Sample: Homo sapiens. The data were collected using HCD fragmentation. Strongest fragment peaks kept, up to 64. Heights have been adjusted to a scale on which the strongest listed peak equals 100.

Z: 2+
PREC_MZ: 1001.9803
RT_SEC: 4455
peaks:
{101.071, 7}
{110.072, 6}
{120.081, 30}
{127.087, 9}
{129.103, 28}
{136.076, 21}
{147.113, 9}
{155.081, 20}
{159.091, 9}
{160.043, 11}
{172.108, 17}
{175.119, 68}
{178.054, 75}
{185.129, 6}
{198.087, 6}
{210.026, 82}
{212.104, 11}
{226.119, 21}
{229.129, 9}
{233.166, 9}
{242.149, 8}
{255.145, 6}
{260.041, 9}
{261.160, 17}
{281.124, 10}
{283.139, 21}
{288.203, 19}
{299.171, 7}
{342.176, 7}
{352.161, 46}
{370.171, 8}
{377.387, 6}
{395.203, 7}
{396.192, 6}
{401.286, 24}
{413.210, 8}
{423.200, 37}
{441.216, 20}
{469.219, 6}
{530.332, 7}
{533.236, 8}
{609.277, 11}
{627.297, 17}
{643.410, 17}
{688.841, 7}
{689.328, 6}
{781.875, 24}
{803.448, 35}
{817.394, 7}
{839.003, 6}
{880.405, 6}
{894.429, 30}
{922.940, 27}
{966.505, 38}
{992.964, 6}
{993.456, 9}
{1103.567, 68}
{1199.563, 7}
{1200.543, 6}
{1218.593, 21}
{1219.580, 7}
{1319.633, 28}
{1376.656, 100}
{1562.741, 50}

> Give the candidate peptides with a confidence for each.
ASGPGAWGTDHYC[Carbamidomethyl]LELLR
ID confidence: near certain

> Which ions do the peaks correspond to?
y11	1376.66
y8	1103.57
y1	175.12
y12	1562.74
b5-H2O	352.16
y7	966.51
b6-H2O	423.20
y6	803.45
y15++	894.43
y10	1319.63
y16++	922.94
y3	401.29
y12++	781.88
imm Y	136.08
internal PGA	226.12
internal GPGA	283.14
y9	1218.59
internal GP	155.08
b6	441.22
y2	288.20
b7	627.30
y5	643.41
internal GPG	212.10
b7-H2O	609.28
imm W	159.09
internal GP-CO	127.09
p-NH3++	993.46
b5	370.17
y13++	817.39
y11++	688.84
y4	530.33
a5	342.18
internal PGAWG	469.22
p-H2O++	992.96
imm H	110.07
b3-H2O	198.09

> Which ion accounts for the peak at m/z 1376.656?
m/z 1376.656 is identified as y11, representing the last 11 residues (GTDHYCLELLR), charge 1+.